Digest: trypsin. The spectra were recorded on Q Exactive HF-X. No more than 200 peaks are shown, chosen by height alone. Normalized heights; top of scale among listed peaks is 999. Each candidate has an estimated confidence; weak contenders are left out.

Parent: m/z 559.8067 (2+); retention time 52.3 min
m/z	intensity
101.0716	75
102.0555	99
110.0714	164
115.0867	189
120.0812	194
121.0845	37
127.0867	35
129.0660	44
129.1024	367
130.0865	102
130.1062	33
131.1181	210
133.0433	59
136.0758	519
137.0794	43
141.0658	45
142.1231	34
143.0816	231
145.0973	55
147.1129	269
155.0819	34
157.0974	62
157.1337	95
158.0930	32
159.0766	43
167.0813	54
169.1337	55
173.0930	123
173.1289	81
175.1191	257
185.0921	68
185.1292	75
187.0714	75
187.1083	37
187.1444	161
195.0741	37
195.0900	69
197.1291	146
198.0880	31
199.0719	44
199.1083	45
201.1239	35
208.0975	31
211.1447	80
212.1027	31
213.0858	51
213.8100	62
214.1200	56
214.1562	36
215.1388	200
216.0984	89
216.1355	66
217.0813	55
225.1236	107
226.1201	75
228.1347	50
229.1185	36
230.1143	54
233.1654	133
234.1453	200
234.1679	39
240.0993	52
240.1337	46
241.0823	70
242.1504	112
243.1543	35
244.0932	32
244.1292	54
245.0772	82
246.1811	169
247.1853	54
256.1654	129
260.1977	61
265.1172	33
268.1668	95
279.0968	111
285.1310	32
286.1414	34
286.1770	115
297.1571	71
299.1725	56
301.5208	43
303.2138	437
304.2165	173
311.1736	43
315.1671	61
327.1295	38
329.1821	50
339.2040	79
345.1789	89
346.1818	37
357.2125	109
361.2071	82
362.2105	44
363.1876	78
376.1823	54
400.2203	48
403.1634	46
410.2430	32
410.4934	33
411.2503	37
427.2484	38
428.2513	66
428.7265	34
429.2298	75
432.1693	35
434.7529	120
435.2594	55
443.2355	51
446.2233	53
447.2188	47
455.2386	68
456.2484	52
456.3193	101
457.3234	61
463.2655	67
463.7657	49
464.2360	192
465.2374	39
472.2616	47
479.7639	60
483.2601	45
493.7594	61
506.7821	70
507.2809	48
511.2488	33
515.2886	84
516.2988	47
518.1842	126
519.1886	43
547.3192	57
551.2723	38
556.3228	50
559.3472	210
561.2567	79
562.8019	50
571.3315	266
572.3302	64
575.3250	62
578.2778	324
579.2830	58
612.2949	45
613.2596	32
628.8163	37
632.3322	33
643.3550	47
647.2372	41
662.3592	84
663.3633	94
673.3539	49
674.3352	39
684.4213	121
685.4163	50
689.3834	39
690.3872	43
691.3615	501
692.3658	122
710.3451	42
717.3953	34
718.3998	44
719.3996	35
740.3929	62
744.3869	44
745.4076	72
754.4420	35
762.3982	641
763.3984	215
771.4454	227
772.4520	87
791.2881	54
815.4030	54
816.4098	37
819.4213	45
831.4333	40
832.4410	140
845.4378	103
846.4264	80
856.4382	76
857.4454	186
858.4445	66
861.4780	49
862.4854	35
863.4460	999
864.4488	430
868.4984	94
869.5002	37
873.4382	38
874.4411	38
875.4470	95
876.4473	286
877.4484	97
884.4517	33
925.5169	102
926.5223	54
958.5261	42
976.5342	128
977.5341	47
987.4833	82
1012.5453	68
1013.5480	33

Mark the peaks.
863.4460 y8
762.3982 y7
691.3615 y6
864.4488 y8 isotope
129.1024 y1-18
578.2778 y5
147.1129 y1
143.0816 b2
763.3984 y7 isotope
234.1453 y2
464.2360 y4
115.0867 a2
256.1654 b3
976.5342 y9
692.3658 y6 isotope
286.1770 int AIT
357.2125 b4
845.4378 y8-18
130.0865 y1-17
102.0555 imm(E)
268.1668 int AIT-18
345.1789 y3-18
846.4264 y8-17
339.2040 b4-18
363.1876 y3
216.1355 y2-18
428.2513 b5
479.7639 y9-18^2+
579.2830 y5 isotope
299.1725 int ALN
446.2233 y4-18
329.1821 int LNT
673.3539 y6-18
400.2203 int TALN
977.5341 y9 isotope
744.3869 y7-18
311.1736 int LNT-18
958.5261 y9-18
674.3352 y6-17
465.2374 y4 isotope
346.1818 y3-18 isotope
432.1693 int NTES
130.1062 y1-18 isotope
410.2430 b5-18

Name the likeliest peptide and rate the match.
{"AAITALNTESK": "very strong"}

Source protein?
Citrate synthase (DPMN_018783, A0A9D4NHY0, Dreissena polymorpha), residues 171 to 181; the same sequence is also encoded elsewhere (other genes: 1).

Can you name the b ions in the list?
b2, b3, b4 and b5.

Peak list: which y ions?
y1, y2, y3, y4, y5, y6, y7, y8 and y9.